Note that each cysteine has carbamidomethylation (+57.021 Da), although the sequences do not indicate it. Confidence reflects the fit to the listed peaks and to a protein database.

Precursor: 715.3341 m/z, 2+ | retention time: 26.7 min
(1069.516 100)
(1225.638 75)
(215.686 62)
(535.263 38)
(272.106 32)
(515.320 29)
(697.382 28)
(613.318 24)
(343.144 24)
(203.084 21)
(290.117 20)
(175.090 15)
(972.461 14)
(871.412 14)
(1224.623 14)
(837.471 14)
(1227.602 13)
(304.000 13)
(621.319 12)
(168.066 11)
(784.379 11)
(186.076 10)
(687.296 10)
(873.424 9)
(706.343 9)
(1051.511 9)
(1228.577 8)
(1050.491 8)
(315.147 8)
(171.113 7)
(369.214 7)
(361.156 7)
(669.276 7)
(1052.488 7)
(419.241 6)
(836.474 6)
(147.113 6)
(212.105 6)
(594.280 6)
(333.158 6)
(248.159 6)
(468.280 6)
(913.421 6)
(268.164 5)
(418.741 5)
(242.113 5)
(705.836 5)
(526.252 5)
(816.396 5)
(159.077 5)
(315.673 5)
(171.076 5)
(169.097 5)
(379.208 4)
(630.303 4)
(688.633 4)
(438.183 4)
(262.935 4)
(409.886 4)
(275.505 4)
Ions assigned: 147.11: y1 +K; 248.16: y2 +T; 621.32: y6; 784.38: y7 +Y; 871.41: y8 +S; 972.46: y9 +T; 1069.52: y10 +P; 535.26: y10^2; 1227.60: y12 +SA; 203.08: b2 +MA; 290.12: b3 +S; 361.16: b4 +A; 1051.51: y10-18; 1052.49: y10-17; 526.25: y10-18^2; 272.11: b3-18; 343.14: b4-18; 175.09: a2; 333.16: a4; 159.08: int AS; 169.10: int AP
Sequences that fit:
#1 MASAPTSYGNTTTK	0.99
Mods: none | Monoisotopic mass: 1428.6555 Da | Protein match: Sec1 family domain-containing protein 1 (SCFD1, A0AAA9RXC4) | Protein's organism: Bos taurus | Residues the ladder does not order: M1-A2, G9-T12

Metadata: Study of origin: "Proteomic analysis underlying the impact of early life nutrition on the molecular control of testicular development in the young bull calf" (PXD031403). Sample origin: Bos taurus. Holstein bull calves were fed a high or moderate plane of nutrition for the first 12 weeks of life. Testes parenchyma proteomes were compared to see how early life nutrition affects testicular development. The sample: material: testes parenchyma. The protease here was trypsin. The peptide ions were fragmented by HCD; the mass spectrometer was Q Exactive.